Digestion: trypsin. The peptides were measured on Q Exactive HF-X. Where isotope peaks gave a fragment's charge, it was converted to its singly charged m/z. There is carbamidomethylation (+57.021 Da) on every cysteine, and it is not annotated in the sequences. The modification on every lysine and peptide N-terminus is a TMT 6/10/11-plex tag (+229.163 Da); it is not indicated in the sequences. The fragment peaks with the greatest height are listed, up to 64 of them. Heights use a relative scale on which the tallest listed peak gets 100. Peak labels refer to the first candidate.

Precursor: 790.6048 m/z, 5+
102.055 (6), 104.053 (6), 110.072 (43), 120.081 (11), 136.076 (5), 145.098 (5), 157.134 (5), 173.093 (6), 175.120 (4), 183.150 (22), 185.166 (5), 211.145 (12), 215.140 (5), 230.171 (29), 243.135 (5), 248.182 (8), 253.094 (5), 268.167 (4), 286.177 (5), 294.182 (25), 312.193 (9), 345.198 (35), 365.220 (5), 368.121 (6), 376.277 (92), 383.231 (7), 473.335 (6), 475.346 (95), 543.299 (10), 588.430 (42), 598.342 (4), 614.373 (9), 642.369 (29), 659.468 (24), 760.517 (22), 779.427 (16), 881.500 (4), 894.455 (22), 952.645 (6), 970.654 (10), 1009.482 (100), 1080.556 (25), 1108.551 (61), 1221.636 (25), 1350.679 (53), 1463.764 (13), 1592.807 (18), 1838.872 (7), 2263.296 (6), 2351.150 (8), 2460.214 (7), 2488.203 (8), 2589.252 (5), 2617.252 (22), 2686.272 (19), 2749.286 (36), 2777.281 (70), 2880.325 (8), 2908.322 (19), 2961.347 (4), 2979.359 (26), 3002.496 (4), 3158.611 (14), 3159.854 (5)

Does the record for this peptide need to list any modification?
None to report.

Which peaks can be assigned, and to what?
ion	m/z
y1+ +K	376.28
y2+ +V	475.35
y3+ +L	588.43
y4+ +A	659.47
y5+ +T	760.52
y7+ +PL	970.65
b1+ +D	345.20
b3+ +PT	543.30
b4+ +V	642.37
b5+ +H	779.43
b6+ +D	894.46
b7+ +D	1009.48
b8+ +V	1108.55
b9+ +L	1221.64
b10+ +E	1350.68
b11+ +L	1463.76
b12+ +E	1592.81
b14+ +MD	1838.87
b18+	2351.15
b19+ +H	2488.20
b20+ +E	2617.25
b21+ +C	2777.28
b22+ +M	2908.32
b23+ +A	2979.36
y7-H2O+	952.65
b23-H2O+	2961.35
a4+	614.37
a8+	1080.56
a19+	2460.21
a20+	2589.25
a21+	2749.29
a22+	2880.33
int(TA-CO)	145.10
int(TA)	173.09
int(PL-CO)	183.15
int(PL)	211.15
int(LT)	215.14
int(LE)	243.14
int(HD)	253.09
int(LTA-H2O)	268.17
int(LTA)	286.18
int(PLT-H2O)	294.18
int(PLT)	312.19
int(HDD)	368.12
int(APLT)	383.23
immonium E	102.06
immonium M	104.05
immonium H	110.07
whole tag	230.17

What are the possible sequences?
DPTVHDDVLELEMDELNRHECMAPLTALVK
Certainty: very high, 99%

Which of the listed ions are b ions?
b1, b3, b4, b5, b6, b7, b8, b9, b10, b11, b12, b14, b18, b19, b20, b21, b22 and b23.